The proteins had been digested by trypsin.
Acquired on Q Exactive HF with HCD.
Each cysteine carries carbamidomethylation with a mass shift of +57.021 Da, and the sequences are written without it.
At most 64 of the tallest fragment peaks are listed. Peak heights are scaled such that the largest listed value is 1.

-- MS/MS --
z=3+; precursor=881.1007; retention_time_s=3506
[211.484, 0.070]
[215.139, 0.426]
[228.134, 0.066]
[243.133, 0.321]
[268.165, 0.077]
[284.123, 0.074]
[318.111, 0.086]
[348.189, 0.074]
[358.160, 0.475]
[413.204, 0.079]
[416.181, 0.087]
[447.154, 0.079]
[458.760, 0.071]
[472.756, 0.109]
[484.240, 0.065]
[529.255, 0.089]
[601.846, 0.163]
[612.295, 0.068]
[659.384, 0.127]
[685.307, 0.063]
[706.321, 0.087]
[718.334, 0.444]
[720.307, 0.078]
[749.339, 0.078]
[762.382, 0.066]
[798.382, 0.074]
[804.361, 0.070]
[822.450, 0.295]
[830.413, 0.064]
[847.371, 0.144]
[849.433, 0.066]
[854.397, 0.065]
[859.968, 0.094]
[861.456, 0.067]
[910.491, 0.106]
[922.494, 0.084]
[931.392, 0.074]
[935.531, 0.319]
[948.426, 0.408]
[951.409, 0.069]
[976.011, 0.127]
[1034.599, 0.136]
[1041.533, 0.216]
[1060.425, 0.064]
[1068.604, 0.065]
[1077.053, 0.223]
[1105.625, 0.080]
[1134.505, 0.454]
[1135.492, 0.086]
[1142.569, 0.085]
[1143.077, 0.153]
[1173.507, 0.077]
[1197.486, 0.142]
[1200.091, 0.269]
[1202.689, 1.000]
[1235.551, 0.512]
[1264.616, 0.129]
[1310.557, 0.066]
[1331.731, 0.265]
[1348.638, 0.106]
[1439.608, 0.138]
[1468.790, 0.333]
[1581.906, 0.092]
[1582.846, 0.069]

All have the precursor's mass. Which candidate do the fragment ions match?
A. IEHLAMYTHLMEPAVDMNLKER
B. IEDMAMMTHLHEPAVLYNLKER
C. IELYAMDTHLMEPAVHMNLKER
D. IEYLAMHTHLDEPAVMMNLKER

The answer is B.

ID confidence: 0.99
Labelled peaks: y5 at 659.384, y6 at 822.450, y7 at 935.531, y8 at 1034.599, y9 at 1105.625, y10 at 1202.689, y10++ at 601.846, y11 at 1331.731, y12 at 1468.790, y14++ at 859.968, y15++ at 910.491, y16++ at 976.011, y17++ at 1041.533, y18++ at 1077.053, y19++ at 1142.569, y20++ at 1200.091, y21++ at 1264.616, b2 at 243.133, b3 at 358.160, b9 at 1060.425, b10 at 1173.507, b11 at 1310.557, b12 at 1439.608, b12++ at 720.307, b14++ at 804.361, a2 at 215.139, int(NL) at 228.134, int(PAV) at 268.165, int(DMA) at 318.111, int(EDMA) at 447.154, y19++ isotope at 1143.077